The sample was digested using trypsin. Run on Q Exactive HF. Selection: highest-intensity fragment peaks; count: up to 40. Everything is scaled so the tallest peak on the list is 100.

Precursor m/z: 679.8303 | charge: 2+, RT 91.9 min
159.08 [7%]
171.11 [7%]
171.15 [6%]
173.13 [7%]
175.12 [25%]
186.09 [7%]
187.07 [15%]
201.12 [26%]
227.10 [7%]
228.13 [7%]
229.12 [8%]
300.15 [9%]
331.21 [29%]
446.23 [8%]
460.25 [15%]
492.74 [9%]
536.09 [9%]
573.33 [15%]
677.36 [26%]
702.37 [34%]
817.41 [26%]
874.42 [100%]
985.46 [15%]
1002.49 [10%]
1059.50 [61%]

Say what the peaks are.
159.08: a2, 171.11: int(LG), 175.12: y1, 186.09: int(GQ), 187.07: b2, 201.12: int(DL-CO), 229.12: int(DL), 300.15: b3, 331.21: y3, 460.25: y4, 492.74: y9-H2O++, 573.33: y5, 702.37: y6, 817.41: y7, 874.42: y8, 985.46: y9-NH3, 1002.49: y9, 1059.50: y10

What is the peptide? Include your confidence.
1. ADLGQGDELEGVR (0.99)

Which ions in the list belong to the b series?
b2 and b3.